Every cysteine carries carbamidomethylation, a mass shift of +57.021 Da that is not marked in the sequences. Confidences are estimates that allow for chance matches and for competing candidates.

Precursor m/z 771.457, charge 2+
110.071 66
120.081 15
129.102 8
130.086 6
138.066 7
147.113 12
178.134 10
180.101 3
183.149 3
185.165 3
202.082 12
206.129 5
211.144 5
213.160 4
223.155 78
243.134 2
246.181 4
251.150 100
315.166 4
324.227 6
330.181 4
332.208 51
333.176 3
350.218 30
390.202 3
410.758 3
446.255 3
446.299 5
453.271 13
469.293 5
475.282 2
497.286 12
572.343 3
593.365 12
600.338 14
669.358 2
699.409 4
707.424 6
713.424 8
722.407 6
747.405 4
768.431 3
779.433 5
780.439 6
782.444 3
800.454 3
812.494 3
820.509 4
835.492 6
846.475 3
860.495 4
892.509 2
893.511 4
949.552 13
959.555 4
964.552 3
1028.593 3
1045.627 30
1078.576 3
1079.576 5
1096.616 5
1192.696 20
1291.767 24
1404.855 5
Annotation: 147.113 -> y1; 246.181 -> y2; 446.299 -> y4; 593.365 -> y5; 722.407 -> y6; 835.492 -> y7; 1045.627 -> y9; 1192.696 -> y10; 1291.767 -> y11; 1404.855 -> y12; 251.150 -> b2; 350.218 -> b3; 497.286 -> b4; 707.424 -> b6; 820.509 -> b7; 410.758 -> b7 2+; 949.552 -> b8; 475.282 -> b8 2+; 1096.616 -> b9; 129.102 -> y1-H2O; 130.086 -> y1-NH3; 1028.593 -> y9-NH3; 332.208 -> b3-H2O; 223.155 -> a2; 469.293 -> a4; 183.149 -> internal PL-CO; 185.165 -> internal LV-CO; 211.144 -> internal PL; 213.160 -> internal LV; 243.134 -> internal LE; 324.227 -> internal PLL; 390.202 -> internal LEF; 453.271 -> internal PLLE; 600.338 -> internal PLLEF; 713.424 -> internal PLLEFL; 110.071 -> immonium H; 120.081 -> immonium F
Hits: {"HLVFPLLEFLSVK": "99%"}
Modified residues: none; Matched intensity: 84%; Cleavages seen: 10 of 12; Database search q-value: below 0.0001; Observed mass: 1540.899 Da; Stretches of unproven order: P5-L6, L10-S11

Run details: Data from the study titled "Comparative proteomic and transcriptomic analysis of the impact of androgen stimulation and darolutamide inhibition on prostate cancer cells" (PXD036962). Species of origin: Homo sapiens. The sample: strain: VCaP; material: prostate cancer cell line. Peptides were produced with trypsin as the protease. Mass spectrometer Q Exactive Plus, fragmentation HCD.